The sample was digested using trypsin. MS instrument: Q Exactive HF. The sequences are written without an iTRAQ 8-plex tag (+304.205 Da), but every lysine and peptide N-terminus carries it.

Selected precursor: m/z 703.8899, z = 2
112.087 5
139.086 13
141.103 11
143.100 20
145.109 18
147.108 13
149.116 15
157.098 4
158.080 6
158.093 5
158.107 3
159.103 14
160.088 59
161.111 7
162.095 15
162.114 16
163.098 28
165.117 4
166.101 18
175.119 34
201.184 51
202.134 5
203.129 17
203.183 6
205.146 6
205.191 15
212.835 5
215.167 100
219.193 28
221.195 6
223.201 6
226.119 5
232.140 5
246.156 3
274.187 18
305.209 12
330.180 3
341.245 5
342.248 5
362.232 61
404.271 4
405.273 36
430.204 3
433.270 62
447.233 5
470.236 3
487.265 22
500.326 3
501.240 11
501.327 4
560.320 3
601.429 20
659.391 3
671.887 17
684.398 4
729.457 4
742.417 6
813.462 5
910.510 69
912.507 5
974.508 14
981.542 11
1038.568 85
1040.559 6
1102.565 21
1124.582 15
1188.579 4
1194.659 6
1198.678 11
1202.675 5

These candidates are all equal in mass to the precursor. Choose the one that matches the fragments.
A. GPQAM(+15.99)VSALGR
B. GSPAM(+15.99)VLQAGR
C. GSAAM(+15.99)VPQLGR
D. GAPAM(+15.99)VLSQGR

The answer is D. For the b and y ions, the match counts are 3 for A, 3 for B, 3 for C and 8 for D.

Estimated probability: 0.99
Ions assigned:
| m/z | ion |
|---|---|
| 112.087 | Imm-R-NH3 |
| 158.093 | y1-NH3 |
| 175.119 | y1 |
| 232.140 | y2 |
| 362.232 | b1 |
| 405.273 | a2 |
| 430.204 | y4-NH3 |
| 433.270 | b2 |
| 447.233 | y4 |
| 560.320 | y5 |
| 659.391 | y6 |
| 671.887 | p-CH4SO++ |
| 684.398 | b5-CH4SO |
| 742.417 | y7-CH4SO |
| 813.462 | y8-CH4SO |
| 910.510 | y9-CH4SO |
| 974.508 | y9 |
| 981.542 | y10-CH4SO |